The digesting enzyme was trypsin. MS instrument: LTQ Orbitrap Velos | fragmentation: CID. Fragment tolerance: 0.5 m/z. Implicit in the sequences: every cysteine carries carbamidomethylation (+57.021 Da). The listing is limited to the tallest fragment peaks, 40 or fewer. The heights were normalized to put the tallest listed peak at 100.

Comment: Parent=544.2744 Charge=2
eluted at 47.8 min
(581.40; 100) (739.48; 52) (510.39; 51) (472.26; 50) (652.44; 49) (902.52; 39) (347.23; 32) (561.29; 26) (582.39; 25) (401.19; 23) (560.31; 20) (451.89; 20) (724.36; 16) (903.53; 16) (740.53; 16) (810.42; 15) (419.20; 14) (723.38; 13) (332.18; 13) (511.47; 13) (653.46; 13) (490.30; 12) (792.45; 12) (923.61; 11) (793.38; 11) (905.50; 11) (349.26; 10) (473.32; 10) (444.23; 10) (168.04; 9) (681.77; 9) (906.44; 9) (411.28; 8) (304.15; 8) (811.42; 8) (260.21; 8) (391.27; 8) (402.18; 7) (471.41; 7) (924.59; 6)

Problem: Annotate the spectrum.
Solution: 260.21 y2; 347.23 y3; 510.39 y4; 581.40 y5; 652.44 y6; 739.48 y7; 902.52 y8; 451.89 y8 2+; 349.26 b3; 471.41 y9-H2O 2+; 332.18 b3-NH3; 419.20 b4-NH3; 490.30 b5-NH3; 560.31 b6-H2O; 561.29 b6-NH3; 723.38 b7-H2O; 724.36 b7-NH3; 810.42 b8-H2O; 511.47 y4 13C; 582.39 y5 13C; 653.46 y6 13C; 740.53 y7 13C; 903.53 y8 13C

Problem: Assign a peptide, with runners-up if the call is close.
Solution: {"QGYSAAYSLK": "very high, 99%"}

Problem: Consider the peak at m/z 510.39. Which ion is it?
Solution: That's y4 at m/z 510.39, in other words the last 4 residues (YSLK), charge 1+.

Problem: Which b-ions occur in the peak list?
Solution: b3.

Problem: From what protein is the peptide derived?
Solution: Phosphoenolpyruvate-protein phosphotransferase (ptsI, Q600I5, Mesomycoplasma hyopneumoniae), residues 99 to 108.